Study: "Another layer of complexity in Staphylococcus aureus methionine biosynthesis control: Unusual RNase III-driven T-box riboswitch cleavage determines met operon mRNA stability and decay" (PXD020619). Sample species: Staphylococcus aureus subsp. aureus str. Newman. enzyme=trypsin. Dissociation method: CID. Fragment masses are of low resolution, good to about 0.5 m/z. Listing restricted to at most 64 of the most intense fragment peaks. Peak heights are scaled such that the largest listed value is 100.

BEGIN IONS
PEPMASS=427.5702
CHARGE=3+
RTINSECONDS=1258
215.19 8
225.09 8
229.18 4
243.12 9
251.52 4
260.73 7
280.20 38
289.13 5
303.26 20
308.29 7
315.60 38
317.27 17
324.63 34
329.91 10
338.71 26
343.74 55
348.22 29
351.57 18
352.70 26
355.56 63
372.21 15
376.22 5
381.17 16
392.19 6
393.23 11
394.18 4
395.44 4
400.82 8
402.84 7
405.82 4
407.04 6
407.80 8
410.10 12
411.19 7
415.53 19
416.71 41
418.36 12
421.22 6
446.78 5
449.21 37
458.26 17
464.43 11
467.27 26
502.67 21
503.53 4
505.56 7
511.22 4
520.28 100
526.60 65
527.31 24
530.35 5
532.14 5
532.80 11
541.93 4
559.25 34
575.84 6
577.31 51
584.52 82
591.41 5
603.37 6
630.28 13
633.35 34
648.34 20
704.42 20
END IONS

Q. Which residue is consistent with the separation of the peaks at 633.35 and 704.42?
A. With a residue mass of 71.04, alanine (A) matches the gap of 71.07.

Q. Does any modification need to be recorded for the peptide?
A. No modification to report.

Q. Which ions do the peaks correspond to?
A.
y4	348.22
y5 +T	449.21
y7 +GA	577.31
y7 2+	289.13
y8 +A	648.34
y8 2+	324.63
y12 2+	541.93
b6	633.35
b6 2+	317.27
b7 +A	704.42
b7 2+	352.70
b9 2+ +GA	416.71
b10 2+ +T	467.27
y8-H2O	630.28
y11-H2O 2+	464.43
b7-H2O 2+	343.74
b10-H2O 2+	458.26
b8-H2O 2+ or y9-H2O 2+	372.21
y9 2+ or b8 2+	381.17
y6 or b5	520.28

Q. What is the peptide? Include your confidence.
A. TPHALIAGATGSGK [secure, 99%]